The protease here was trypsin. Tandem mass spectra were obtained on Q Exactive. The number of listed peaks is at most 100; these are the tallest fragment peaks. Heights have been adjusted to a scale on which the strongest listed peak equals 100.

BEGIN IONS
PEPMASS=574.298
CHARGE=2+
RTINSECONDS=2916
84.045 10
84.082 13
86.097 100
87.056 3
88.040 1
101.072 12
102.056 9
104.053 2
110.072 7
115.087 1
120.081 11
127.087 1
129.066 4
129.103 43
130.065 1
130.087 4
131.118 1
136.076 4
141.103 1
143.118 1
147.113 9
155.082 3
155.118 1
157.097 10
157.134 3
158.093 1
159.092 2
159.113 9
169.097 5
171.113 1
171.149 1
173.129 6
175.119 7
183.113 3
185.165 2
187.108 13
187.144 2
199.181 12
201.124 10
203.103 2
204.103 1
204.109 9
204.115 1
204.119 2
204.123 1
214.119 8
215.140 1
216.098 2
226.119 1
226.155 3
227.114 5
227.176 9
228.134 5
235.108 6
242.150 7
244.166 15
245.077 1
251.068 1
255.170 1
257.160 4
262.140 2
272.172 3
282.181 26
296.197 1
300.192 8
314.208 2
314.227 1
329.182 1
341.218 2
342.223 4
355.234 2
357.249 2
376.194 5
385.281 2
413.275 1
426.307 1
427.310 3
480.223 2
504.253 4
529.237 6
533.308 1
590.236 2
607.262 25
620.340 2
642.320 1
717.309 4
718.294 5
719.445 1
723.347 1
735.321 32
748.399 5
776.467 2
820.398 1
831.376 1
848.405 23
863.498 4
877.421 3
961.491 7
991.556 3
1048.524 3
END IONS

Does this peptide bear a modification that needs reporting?
No modification to report.

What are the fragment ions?
- 175.119: y1 +R
- 376.194: y4 +GGS
- 504.253: y5 +Q
- 607.262: y6 +C
- 735.321: y7 +Q
- 848.405: y8 +L
- 961.491: y9 +L
- 1048.524: y10 +S
- 187.108: b2 +VS
- 300.192: b3 +L
- 413.275: b4 +L
- 158.093: y1-NH3
- 590.236: y6-NH3
- 717.309: y7-H2O
- 718.294: y7-NH3
- 831.376: y8-NH3
- 169.097: b2-H2O
- 282.181: b3-H2O
- 159.113: a2
- 385.281: a4
- 173.129: int SL-CO
- 183.113: int SL-H2O
- 199.181: int LL-CO
- 201.124: int SL
- 227.176: int LL
- 242.150: int LQ
- 296.197: int SLL-H2O
- 314.208: int SLL
- 355.234: int LLQ
- 84.045: immonium Q-NH3
- 86.097: immonium L/I
- 101.072: immonium Q

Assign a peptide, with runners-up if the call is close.
VSLLQCQGGSR (0.99)